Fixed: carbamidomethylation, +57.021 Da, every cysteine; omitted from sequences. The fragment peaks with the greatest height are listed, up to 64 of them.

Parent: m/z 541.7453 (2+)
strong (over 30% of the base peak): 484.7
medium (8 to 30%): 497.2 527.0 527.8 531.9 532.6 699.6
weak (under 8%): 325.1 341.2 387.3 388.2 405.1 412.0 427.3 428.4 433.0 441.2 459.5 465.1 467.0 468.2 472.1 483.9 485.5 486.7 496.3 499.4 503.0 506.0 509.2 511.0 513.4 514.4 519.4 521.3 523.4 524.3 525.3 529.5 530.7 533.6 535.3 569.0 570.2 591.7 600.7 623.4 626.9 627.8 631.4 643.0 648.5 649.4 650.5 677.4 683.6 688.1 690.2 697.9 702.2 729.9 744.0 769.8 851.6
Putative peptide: no reliable match
Measured neutral mass: 1081.476 Da

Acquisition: Origin (species): Mus musculus. Sample conditions: strain: 4T1; material: extracellular vesicles; treatment: vehicle (cremophor); time: 72 h; medium: EV-depleted medium with 5% FBS. The instrument was LTQ Orbitrap Elite. Fragments were measured at unit resolution, so match them within 0.5 m/z.